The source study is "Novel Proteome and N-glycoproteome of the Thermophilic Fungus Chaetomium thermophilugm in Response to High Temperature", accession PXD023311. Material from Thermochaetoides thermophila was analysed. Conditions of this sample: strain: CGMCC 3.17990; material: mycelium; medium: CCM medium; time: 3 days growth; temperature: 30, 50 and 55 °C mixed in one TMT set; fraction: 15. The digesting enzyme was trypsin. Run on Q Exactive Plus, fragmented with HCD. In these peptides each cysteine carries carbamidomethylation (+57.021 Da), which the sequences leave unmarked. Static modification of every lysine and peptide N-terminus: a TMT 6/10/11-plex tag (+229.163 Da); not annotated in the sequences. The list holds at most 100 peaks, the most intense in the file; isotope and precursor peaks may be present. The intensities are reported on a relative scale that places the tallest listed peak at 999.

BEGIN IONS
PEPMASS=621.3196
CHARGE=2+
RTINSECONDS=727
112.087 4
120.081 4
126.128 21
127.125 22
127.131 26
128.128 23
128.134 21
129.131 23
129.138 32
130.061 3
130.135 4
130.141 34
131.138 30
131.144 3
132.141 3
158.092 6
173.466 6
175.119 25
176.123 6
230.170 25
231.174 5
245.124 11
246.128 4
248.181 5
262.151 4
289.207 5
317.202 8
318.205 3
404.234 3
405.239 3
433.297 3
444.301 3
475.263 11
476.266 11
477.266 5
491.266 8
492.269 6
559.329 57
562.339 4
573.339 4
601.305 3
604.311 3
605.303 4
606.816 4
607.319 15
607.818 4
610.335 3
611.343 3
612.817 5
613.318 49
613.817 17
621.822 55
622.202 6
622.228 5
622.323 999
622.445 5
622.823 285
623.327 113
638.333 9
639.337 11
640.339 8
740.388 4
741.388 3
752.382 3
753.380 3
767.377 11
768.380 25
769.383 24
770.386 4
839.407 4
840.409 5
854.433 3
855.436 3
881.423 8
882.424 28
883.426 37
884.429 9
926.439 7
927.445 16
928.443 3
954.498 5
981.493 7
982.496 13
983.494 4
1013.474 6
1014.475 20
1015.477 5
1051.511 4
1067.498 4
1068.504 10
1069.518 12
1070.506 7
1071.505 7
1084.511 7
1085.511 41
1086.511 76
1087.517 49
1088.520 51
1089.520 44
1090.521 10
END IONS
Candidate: SSSFENVSR (confident, 99%)
Mods: only the fixed ones; Molecular formula: C49[13C]4H85N14[15N]O19; Calculated mass: 1240.6251 Da; Share of listed intensity explained: 15%; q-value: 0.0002; Protein: Putative GTP-binding protein (CTHT_0004810, G0RXZ2); Location: 106-114; Taxon: Chaetomium thermophilum; Observed mass: 1240.625 Da; Order not shown by the fragments: none
Peak identities:
175.12,y1
262.15,y2
475.26,y4
604.31,y5
317.20,b1
404.23,b2
491.27,b3
638.33,b4
767.38,b5
881.42,b6
158.09,y1-17
245.12,y2-17
289.21,a1
112.09,imm. R-17
120.08,imm. F
230.17,whole tag
126.13,reporter ion
127.13,reporter ion
127.13,reporter ion
128.13,reporter ion
128.13,reporter ion
129.13,reporter ion
129.14,reporter ion
130.14,reporter ion
130.14,reporter ion
131.14,reporter ion
131.14,reporter ion
132.14,reporter ion 13C
176.12,y1 13C
231.17,whole tag 13C
246.13,y2-17 13C
318.21,b1 13C